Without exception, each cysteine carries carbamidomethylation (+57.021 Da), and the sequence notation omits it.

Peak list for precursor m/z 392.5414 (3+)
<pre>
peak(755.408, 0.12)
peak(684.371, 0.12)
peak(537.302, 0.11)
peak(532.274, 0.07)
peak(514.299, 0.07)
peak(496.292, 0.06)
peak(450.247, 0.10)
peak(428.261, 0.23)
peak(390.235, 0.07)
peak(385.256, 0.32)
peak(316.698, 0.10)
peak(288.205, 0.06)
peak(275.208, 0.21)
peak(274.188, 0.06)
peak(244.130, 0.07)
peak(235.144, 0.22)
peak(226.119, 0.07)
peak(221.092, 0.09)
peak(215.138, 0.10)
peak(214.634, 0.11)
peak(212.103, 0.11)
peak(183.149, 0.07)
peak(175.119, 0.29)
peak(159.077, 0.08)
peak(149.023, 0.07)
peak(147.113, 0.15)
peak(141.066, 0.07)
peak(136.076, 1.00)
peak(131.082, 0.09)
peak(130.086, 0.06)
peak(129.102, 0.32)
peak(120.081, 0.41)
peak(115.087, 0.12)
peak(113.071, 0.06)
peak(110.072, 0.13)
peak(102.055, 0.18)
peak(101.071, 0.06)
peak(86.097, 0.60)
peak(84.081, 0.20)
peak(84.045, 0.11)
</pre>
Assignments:
* 147.113 = y1 +K
* 275.208 = y2 +K
* 390.235 = y3 +D
* 537.302 = y4 +F
* 684.371 = y5 +F
* 755.408 = y6 +A
* 129.102 = y1-H2O
* 130.086 = y1-NH3
* 235.144 = a2
* 84.081 = imm(K-NH3)
* 120.081 = imm(F)
* 136.076 = imm(Y)
Top candidate: VYGTAFFDKK
Match confidence: 0.99
Not ruled out: none in contention
Mods: none
Formula: C57H82N12O15
Monoisotopic mass: 1174.6023 Da
Error: +0.1 ppm
Share of listed intensity explained: 46%
Cleavages seen: 6 of 9
Protein's organism: Myxococcus xanthus
Precursor neutral mass: 1174.602 Da

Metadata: This sample is of Myxococcus xanthus DK 1622 origin. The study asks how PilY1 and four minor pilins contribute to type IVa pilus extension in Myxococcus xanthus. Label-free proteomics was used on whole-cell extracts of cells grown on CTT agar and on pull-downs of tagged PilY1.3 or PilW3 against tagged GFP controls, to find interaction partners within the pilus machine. Proteolysis: trypsin. Instrument for these spectra: Q Exactive.